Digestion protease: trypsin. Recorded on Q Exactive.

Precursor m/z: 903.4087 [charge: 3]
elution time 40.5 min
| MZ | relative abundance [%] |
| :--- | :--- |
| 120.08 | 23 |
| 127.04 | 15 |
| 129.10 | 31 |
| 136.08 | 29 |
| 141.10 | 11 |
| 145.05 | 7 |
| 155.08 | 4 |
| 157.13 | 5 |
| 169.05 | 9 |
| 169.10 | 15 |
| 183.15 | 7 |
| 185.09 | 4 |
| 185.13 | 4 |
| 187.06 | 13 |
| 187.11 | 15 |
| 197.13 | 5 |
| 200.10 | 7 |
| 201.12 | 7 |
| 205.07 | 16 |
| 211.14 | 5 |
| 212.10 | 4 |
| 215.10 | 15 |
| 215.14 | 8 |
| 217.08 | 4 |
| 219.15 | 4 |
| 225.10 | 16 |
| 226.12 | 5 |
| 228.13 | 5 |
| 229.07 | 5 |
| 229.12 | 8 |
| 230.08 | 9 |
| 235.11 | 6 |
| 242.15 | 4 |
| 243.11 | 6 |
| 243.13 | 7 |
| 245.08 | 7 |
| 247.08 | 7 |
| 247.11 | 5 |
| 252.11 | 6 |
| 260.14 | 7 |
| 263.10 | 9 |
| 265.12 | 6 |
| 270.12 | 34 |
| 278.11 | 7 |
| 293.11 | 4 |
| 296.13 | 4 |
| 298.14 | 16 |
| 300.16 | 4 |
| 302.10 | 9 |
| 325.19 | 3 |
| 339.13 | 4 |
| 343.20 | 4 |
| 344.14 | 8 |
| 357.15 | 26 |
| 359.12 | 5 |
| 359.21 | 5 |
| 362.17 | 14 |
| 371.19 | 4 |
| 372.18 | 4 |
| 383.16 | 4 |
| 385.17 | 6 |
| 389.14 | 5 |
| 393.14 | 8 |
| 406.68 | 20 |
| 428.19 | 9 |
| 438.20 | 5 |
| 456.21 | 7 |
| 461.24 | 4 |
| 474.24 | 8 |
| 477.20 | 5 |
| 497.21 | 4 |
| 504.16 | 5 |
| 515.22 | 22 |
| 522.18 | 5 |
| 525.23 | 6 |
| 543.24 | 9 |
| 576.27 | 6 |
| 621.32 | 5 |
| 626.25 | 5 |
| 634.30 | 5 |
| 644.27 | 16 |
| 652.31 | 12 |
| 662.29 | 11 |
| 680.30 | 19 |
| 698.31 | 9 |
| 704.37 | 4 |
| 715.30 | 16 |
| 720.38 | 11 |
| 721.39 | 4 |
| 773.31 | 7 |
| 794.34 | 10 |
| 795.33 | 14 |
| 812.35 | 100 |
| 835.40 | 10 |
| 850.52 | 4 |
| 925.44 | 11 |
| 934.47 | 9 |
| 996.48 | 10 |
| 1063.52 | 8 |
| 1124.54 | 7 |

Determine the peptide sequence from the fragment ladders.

Precursor m/z = 903.4087, charge = 3+, neutral mass = 2707.204 Da.

y-ion series, C-terminus onward, starting at 19.018 (water plus a proton):
y2 270.12: +251.10 = maybe H + N; order not shown
y3 357.15: +87.03 = S
y4 428.19: +71.04 = A
y5 515.22: +87.03 = S
y6 644.27: +129.05 = E
y7 715.30: +71.03 = A
y8 812.35: +97.05 = P
y9 925.44: +113.09 = L/I
y10 996.48: +71.04 = A
y 1124.54: +128.06 = maybe Q, or A + G; order not shown
Spacing between the final y ion and MH+: 1583.67 = a gap of unknown composition

For the b series, read from the N-terminus and start from a proton (1.007):
b2 260.14: +259.13 = maybe K + M; order not shown
b3 359.21: +99.07 = V
b4 474.24: +115.03 = D
b5 621.32: +147.08 = F
b6 720.38: +99.06 = V
b7 835.40: +115.02 = D
b8 934.47: +99.07 = V
b9 1063.52: +129.05 = E

Across the two ladders, b 1063.52 to the complement of y 1124.54: 521.16 = a gap of unknown composition

Combined: {259.13}VDFVDVE{521.16}{128.06}ALPAESAS{251.10}. These steps give only the mass of each gap. I and L are not distinguished.

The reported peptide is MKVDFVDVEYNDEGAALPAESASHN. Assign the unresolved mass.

Gap 259.13 -> MK (259.135)
Gap 521.16 -> YNDE (521.176)
Gap 128.06 -> GA (128.059)
Gap 251.10 -> HN (251.102)
Peptide mass: 2707.207 Da (calculated).

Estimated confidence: 99%
Peak assignments:
270.12	y2+ +HN
357.15	y3+ +S
428.19	y4+ +A
515.22	y5+ +S
644.27	y6+ +E
715.30	y7+ +A
812.35	y8+ +P
406.68	y8++
925.44	y9+ +L
996.48	y10+ +A
1124.54	y12+ +GA
260.14	b2+ +MK
359.21	b3+ +V
474.24	b4+ +D
621.32	b5+ +F
720.38	b6+ +V
835.40	b7+ +D
934.47	b8+ +V
1063.52	b9+ +E
252.11	y2-H2O+
497.21	y5-H2O+
626.25	y6-H2O+
794.34	y8-H2O+
795.33	y8-NH3+
141.10	PA-CO internal
157.13	AL-CO internal
169.10	PA internal
183.15	LP-CO internal
185.13	AL internal
187.11	VD-CO internal
200.10	GAA internal
201.12	VE-CO internal
211.14	LP internal
215.10	VD internal
217.08	ES internal
225.10	SH internal
229.12	VE internal
230.08	ND internal
235.11	DF-CO internal
245.08	DE internal
263.10	DF internal
265.12	EY-CO internal
278.11	YN internal
293.11	EY internal
298.14	PAE internal
302.10	DEG internal
343.20	KVD internal
344.14	DVE internal
359.12	NDE internal
362.17	VDF internal
385.17	PAES internal
393.14	YND internal
456.21	PAESA internal
461.24	VDFV internal
477.20	DFVD internal
543.24	PAESAS internal
120.08	imm F
136.08	imm Y